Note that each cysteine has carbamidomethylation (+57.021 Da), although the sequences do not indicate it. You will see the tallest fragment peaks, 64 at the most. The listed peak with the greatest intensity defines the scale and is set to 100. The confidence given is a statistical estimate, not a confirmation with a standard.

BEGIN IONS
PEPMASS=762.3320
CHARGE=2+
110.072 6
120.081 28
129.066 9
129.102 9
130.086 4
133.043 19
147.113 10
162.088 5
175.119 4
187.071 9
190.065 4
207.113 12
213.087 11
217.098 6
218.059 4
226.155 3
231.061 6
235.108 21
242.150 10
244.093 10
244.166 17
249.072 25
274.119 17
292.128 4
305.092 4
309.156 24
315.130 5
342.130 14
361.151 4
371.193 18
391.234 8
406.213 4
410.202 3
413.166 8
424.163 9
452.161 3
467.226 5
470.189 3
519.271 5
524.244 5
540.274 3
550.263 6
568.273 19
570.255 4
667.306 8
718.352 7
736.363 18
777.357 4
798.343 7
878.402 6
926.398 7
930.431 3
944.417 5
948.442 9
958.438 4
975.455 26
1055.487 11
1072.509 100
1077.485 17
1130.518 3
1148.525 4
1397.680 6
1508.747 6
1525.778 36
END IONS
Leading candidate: FSGCPPTNEQMQK, confident, 99%
Modified residues: only the fixed ones; Molecular formula: C63H98N18O22S2; Calculated mass: 1522.6544 Da; Intensity explained: 45%; Bond coverage: 8 of 12; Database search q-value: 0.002; Taxon: Spodoptera frugiperda; Precursor neutral mass: 1522.649 Da
Fragment assignments:
120.081 imm(F)
129.102 y1-H2O+
130.086 y1-NH3+
133.043 imm(C(cam))
147.113 y1+
207.113 a2+
217.098 b2-H2O+
235.108 b2+
274.119 b3-H2O+
292.128 b3+
305.092 internal SGC
406.213 y3+
410.202 internal PPTN
424.163 a4+
452.161 b4+
570.255 internal PTNEQ
667.306 internal PPTNEQ
777.357 y6+
878.402 y7+
958.438 y8-NH3+
975.455 y8+
1055.487 y9-NH3+
1072.509 y9+

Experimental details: The study's record names Spodoptera frugiperda and Trichoplusia ni. Conditions of this sample: strain: Sf21; material: cells; extract: tryptic peptides, high pH reversed-phase prefractionated; method: MaxQuant Andromeda peak list, HCD FTMS. Protease used: trypsin. Fragments with a clear isotope pattern were recalculated as singly charged ions.